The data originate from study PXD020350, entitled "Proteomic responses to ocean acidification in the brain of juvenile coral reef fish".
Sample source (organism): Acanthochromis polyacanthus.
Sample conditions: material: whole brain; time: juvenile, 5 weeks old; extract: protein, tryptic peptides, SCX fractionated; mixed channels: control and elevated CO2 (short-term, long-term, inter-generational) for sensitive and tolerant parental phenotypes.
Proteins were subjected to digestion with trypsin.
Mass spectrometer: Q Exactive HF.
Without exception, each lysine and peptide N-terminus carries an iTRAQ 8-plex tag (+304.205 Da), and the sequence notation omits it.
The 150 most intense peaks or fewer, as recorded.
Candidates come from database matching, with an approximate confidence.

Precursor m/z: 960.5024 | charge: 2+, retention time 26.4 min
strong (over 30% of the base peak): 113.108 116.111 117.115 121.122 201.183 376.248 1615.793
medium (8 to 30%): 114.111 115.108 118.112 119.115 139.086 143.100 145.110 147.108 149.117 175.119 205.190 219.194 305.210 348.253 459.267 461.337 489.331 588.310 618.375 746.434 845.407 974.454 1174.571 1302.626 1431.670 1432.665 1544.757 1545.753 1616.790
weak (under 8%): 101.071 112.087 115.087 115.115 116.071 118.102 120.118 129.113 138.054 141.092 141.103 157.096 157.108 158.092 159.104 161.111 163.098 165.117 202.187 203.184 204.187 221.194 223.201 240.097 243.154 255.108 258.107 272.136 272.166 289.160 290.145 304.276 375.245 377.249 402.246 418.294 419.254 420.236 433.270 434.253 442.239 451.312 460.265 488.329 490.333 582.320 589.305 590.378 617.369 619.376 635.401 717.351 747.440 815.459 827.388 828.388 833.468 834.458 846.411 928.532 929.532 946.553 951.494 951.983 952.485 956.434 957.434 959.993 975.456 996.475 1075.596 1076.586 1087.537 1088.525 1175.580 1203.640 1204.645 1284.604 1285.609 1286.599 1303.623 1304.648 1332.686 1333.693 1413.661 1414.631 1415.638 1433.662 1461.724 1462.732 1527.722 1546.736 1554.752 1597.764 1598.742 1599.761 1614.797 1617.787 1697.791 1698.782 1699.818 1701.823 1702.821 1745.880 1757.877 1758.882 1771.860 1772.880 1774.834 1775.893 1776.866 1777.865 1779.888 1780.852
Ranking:
1) AIEQSIEQEEGLNR | near certain
PTMs: only the fixed ones; Elemental formula: C73[13C]7H134N23[15N]O30; Calculated mass: 1918.9903 Da; Share of listed intensity explained: 72%; Backbone bonds with an ion: 13 of 13; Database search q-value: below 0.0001; Protein: Syntaxin-1B (A0A3Q1HTA1); Location: 97-110; Precursor neutral mass: 1918.990 Da; Residues whose order the peaks leave open: none
Matched peaks: y1 (175.12), y2 (289.16), y3 (402.25), y4 (459.27), y5 (588.31), y6 (717.35), y7 (845.41), y8 (974.45), y9 (1087.54), y10 (1174.57), y11 (1302.63), y12 (1431.67), y13 (1544.76), b1 (376.25), b2 (489.33), b3 (618.38), b4 (746.43), b5 (833.47), b6 (946.55), b7 (1075.60), b8 (1203.64), b9 (1332.69), b10 (1461.72), b13 (1745.88), y1-H2O (157.11), y1-NH3 (158.09), y2-NH3 (272.14), y4-NH3 (442.24), y7-H2O (827.39), y7-NH3 (828.39), y8-H2O (956.43), y11-H2O (1284.60), y11-NH3 (1285.61), y12-H2O (1413.66), y12-NH3 (1414.63), y13-NH3 (1527.72), b5-H2O (815.46), b6-H2O (928.53), b12-NH3 (1614.80), a1 (348.25), a2 (461.34), a3 (590.38), precursor-H2O++ (951.49), precursor-NH3++ (951.98), int. EQ-H2O (240.10), int. EQ (258.11), immonium Q (101.07), immonium R-NH3 (112.09), immonium R (129.11), tag ion (305.21), reporter ion (113.11), reporter ion (114.11), reporter ion (115.11), reporter ion (115.12), reporter ion (116.11), reporter ion (117.12), reporter ion (118.10), reporter ion (118.11), reporter ion (119.12), reporter ion (120.12), reporter ion (121.12), b1 isotope (377.25), b2 isotope (490.33), b3 isotope (619.38), b4 isotope (747.44), y7 isotope (846.41), b6-H2O isotope (929.53), precursor-NH3++ isotope (952.49), y8-H2O isotope (957.43), y8 isotope (975.46), y10 isotope (1175.58), b8 isotope (1204.65), y11 isotope (1303.62), b9 isotope (1333.69), y12-NH3 isotope (1415.64), y12 isotope (1432.67), y12 2nd isotope (1433.66), b10 isotope (1462.73), y13 isotope (1545.75)